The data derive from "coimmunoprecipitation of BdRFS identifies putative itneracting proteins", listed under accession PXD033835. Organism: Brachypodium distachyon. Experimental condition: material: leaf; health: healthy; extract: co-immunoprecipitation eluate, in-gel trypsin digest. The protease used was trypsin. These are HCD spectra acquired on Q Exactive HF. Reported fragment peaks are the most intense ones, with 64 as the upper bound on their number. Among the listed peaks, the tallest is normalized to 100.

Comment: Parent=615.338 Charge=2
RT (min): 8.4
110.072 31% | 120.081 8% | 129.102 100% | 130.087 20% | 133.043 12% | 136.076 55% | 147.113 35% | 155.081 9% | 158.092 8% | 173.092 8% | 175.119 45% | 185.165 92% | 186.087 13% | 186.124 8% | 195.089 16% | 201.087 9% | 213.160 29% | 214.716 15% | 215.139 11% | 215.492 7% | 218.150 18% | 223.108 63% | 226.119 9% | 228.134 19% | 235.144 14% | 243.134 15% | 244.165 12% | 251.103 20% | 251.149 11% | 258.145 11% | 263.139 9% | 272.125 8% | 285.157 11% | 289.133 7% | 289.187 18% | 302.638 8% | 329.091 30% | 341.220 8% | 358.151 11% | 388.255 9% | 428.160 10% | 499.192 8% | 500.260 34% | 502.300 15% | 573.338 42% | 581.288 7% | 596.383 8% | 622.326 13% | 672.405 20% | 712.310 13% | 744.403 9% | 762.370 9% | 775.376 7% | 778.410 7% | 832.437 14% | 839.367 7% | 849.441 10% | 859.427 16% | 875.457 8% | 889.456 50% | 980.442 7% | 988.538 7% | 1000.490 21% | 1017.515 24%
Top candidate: IVQGC(cam)VANVAAK
Estimated confidence: 0.99
Alternatives: n/a
Molecular formula: C52H92N16O16S
Theoretical neutral mass: 1228.6598 Da
Intensity explained: 44%
Bond coverage: 10 of 11
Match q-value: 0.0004
Protein's organism: Brachypodium distachyon
Measured neutral mass: 1228.661 Da
Order not shown by the fragments: I1-V2
Matched peaks:
y1 147.113
y2 218.150
y3 289.187
y4 388.255
y5 502.300
y6 573.338
y7 672.405
y8 832.437
y9 889.456
y10 1017.515
b2 213.160
b3 341.220
y1-H2O 129.102
y1-NH3 130.087
y10-NH3 1000.490
a2 185.165
VQG internal 285.157
imm. C(cam) 133.043